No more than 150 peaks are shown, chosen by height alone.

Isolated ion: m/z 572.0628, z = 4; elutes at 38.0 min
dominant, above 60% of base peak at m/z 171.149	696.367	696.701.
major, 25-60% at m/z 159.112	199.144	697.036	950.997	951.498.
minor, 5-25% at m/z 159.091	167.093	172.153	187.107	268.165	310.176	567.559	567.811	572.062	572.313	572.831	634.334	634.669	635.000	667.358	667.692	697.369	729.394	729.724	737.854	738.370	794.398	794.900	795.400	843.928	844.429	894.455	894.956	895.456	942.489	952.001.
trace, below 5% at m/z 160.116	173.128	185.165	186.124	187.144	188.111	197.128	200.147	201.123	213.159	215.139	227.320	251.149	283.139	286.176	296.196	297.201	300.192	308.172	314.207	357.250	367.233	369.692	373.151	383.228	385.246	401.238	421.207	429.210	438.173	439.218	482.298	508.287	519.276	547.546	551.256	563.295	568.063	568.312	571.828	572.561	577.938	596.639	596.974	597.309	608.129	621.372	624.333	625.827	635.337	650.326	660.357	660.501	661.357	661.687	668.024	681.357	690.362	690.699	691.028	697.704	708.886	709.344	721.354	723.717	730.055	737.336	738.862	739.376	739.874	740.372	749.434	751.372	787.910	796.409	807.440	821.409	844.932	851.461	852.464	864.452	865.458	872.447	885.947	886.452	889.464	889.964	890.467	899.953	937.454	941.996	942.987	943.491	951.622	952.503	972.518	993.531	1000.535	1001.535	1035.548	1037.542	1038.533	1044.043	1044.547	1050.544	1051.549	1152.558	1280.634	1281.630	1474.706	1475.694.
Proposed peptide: VVSVLTVLH(cam)QDWLNGKEYK
Estimated confidence: fairly high
Alternatives: none in contention
Mods: carbamidomethylation on H9
Formula: C105H165N27O30
Precursor error: +0.2 ppm
Explained intensity: 89%
Bonds covered: 16 of 18
Residues the ladder does not order: G15-K16, Y18-K19
Peaks accounted for:
imm W: 159.091
int(VS-CO): 159.112
int(VS-CO) M+1: 160.116
a2: 171.149
a2 M+1: 172.153
int(TV-CO): 173.128
int(VL-CO): 185.165
int(GK): 186.124
int(VS): 187.107
int(LT-CO): 187.144
int(VS) M+1: 188.111
int(LT-H2O): 197.128
b2: 199.144
b2 M+1: 200.147
int(TV): 201.123
int(VL): 213.159
int(LT): 215.139
b3-H2O: 268.165
b3: 286.176
int(VLT-H2O): 296.196
int(VLT-H2O) M+1: 297.201
int(SVL): 300.192
int(LH(cam)): 308.172
y2: 310.176
int(VLT): 314.207
a4: 357.250
b4-H2O: 367.233
y6^2: 369.692
b4: 385.246
int(SVLT): 401.238
y3-H2O: 421.207
int(NGKE): 429.210
int(H(cam)QD): 438.173
y3: 439.218
int(TVLH(cam)): 508.287
y8^2: 519.276
int(LH(cam)QD): 551.256
prec-H2O^4: 567.559
prec-NH3^4: 567.811
prec-NH3^4 M+1: 568.063
prec-NH3^4 M+2: 568.312
prec^4: 572.062
prec^4 M+1: 572.313
prec^4 M+2: 572.561
y14^3: 596.639
y14^3 M+1: 596.974
y14^3 M+2: 597.309
y5: 624.333
y15^3: 634.334
y15^3 M+1: 634.669
y15^3 M+2: 635.000
y15^3 M+3: 635.337
y16^3: 667.358
y16^3 M+1: 667.692
y16^3 M+2: 668.024
y17^3: 696.367
y17^3 M+1: 696.701
y17^3 M+2: 697.036
y17^3 M+3: 697.369
b12-H2O^2: 708.886
y6-NH3: 721.354
y18^3: 729.394
y18^3 M+1: 729.724
y18^3 M+2: 730.055
y11^2: 737.854
y6: 738.370
y6 M+1: 739.376
y6 M+2: 740.372
y12^2: 794.398
y12^2 M+1: 794.900
y12^2 M+2: 795.400
y13^2: 843.928
y13^2 M+1: 844.429
y13^2 M+2: 844.932
y7: 851.461
y7 M+1: 852.464
y14-NH3^2: 885.947
y14-NH3^2 M+1: 886.452
y14^2: 894.455
y14^2 M+1: 894.956
y14^2 M+2: 895.456
y15-H2O^2: 941.996
y15-NH3^2: 942.489
y15-NH3^2 M+1: 942.987
y15-NH3^2 M+2: 943.491
y15^2: 950.997
y15^2 M+1: 951.498
y15^2 M+2: 952.001
y15^2 M+3: 952.503
y16^2: 1000.535
y8: 1037.542
y17^2: 1044.043
y17^2 M+1: 1044.547
y9: 1152.558
y10: 1280.634
y10 M+1: 1281.630
y11: 1474.706

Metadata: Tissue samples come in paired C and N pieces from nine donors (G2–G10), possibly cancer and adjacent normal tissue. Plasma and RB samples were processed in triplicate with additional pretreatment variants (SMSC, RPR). Sample conditions: material: plasma. Cleavage enzyme: trypsin. For these spectra the fragmentation method was HCD.